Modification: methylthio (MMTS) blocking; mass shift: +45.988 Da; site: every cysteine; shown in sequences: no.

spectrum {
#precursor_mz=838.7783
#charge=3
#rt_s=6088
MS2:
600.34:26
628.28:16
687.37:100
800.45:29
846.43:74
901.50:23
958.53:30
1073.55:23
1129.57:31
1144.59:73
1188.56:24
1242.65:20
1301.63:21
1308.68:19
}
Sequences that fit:
1. KSSISSQGAPSVLQADGTISPNLTR (probable)
Modifications: none | Precursor mass error: +1.8 ppm | Explained intensity: 84% | Bonds covered: 10 of 24 | Protein's organism: Saccharomyces cerevisiae | Measured neutral mass: 2513.313 Da | Residues whose order the peaks leave open: K1-A9, P10-V12, P21-R25
Peak identities: 600.34 is y5, 687.37 is y6, 800.45 is y7, 846.43 is b9, 901.50 is y8, 958.53 is y9, 1073.55 is y10, 1129.57 is b12, 1144.59 is y11, 1242.65 is b13

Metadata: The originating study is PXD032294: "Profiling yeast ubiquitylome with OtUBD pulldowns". Origin (species): Saccharomyces cerevisiae. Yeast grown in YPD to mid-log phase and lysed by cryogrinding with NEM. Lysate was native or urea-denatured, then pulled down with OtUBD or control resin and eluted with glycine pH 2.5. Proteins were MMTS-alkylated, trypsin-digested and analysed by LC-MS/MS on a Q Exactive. Peptides were generated by digestion with trypsin. Instrument | Q Exactive.